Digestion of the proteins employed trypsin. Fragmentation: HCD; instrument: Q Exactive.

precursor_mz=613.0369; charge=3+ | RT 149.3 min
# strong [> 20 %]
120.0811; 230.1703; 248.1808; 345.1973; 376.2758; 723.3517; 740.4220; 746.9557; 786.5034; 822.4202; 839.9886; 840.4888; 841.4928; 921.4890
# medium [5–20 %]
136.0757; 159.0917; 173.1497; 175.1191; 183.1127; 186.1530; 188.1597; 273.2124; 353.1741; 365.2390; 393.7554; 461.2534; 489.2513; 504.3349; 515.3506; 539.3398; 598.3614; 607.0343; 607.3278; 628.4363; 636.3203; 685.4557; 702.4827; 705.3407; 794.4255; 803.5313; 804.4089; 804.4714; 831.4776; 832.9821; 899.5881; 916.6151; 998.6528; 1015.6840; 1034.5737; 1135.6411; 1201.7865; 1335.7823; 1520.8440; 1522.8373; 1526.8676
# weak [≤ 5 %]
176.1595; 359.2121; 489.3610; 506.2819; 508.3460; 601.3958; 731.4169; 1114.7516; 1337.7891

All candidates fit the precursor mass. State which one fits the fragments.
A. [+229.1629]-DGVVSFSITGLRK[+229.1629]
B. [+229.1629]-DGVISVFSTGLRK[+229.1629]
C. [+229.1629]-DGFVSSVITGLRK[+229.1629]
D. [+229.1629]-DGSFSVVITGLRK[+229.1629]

D ([+229.1629]-DGSFSVVITGLRK[+229.1629]). b and y ions matched to peaks: 10 for A, 8 for B, 13 for C and 18 for D.

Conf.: 99%
Interpreted peaks: intact tag (230.1703) | y1 (376.2758) | b6 (822.4202) | b5 (723.3517) | b7 (921.4890) | y5-NH3 (786.5034) | immonium F (120.0811) | y12²⁺ (746.9557) | b1 (345.1973) | y4-NH3 (685.4557) | b5-H2O (705.3407) | y6 (916.6151) | y7 (1015.6840) | b3 (489.2513) | b4 (636.3203) | y6-NH3 (899.5881) | y5 (803.5313) | prec-H2O³⁺ (607.0343) | a6 (794.4255) | y9 (1201.7865) | y2-NH3 (515.3506) | b6-H2O (804.4089) | y7-NH3 (998.6528) | b8 (1034.5737) | y4 (702.4827) | y5-NH3²⁺ (393.7554) | a3 (461.2534) | y3-NH3 (628.4363) | y7²⁺ (508.3460) | y8 (1114.7516) | y9²⁺ (601.3958) | b12²⁺ (731.4169)